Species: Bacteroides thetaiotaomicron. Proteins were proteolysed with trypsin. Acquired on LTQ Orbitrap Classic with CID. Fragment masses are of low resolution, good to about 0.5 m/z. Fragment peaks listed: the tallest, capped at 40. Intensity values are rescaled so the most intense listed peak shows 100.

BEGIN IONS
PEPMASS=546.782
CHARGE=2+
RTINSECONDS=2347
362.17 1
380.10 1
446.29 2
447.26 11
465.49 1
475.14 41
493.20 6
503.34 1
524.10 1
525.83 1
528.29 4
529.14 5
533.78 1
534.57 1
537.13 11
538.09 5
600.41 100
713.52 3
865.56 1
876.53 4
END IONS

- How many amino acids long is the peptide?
  Residue count: 9.

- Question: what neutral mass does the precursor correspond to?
  (m/z − 1.00728) × 2 = 1091.549 Da.

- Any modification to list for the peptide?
  None to report.

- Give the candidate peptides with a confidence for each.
  #1 ESYIPEVQK, probability 99%

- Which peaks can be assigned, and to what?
  362.17 = b3-H2O, 475.14 = b4-H2O, 493.20 = b4, 600.41 = y5, 713.52 = y6, 876.53 = y7

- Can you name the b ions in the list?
  b4.

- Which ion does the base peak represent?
  m/z 600.41 is labelled y5, which refers to the last 5 residues (PEVQK), charge 1+.